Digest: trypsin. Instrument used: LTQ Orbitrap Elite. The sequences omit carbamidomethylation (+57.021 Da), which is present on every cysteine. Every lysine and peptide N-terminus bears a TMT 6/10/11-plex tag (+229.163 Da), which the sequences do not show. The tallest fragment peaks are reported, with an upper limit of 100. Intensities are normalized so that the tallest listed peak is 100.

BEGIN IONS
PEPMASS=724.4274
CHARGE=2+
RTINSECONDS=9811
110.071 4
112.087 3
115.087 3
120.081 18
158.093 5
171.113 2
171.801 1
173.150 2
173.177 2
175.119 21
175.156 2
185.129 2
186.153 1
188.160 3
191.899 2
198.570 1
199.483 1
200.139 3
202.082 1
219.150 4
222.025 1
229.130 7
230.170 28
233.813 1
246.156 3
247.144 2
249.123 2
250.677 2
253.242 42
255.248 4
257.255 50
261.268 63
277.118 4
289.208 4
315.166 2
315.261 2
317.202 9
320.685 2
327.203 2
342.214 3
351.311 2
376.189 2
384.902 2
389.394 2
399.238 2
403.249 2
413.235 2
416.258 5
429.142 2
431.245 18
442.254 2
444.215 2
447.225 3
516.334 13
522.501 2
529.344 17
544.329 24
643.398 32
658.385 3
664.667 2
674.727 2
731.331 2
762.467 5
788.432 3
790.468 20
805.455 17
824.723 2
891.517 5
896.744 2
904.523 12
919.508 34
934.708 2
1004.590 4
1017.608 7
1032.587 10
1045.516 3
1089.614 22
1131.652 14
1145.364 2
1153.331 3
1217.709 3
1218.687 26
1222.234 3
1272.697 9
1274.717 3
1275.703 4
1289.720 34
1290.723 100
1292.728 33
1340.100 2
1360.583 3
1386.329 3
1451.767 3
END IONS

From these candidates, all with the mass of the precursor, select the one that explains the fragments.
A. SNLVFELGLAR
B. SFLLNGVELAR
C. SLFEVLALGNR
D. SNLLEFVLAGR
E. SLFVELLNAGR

Option: A; peptide: SNLVFELGLAR. Matching b and y ions: 17 for A, 5 for B, 5 for C, 9 for D and 5 for E.

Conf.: high, 99%
Peak labels: Imm-R-17 at 112.087; Imm-F at 120.081; y1-17 at 158.093; y1 at 175.119; y2-17 at 229.130; tag ion at 230.170; y2 at 246.156; a1 at 289.208; b1 at 317.202; int. NLV at 327.203; y3-17 at 342.214; int. VFE at 376.189; y4-17 at 399.238; a2 at 403.249; b2-18 at 413.235; y4 at 416.258; b2 at 431.245; int. FELG at 447.225; a3 at 516.334; y5 at 529.344; b3 at 544.329; b4 at 643.398; y6 at 658.385; a5 at 762.467; y7-17 at 788.432; b5 at 790.468; y7 at 805.455; a6 at 891.517; y8 at 904.523; b6 at 919.508; a7 at 1004.590; y9 at 1017.608; b7 at 1032.587; b8 at 1089.614; y10 at 1131.652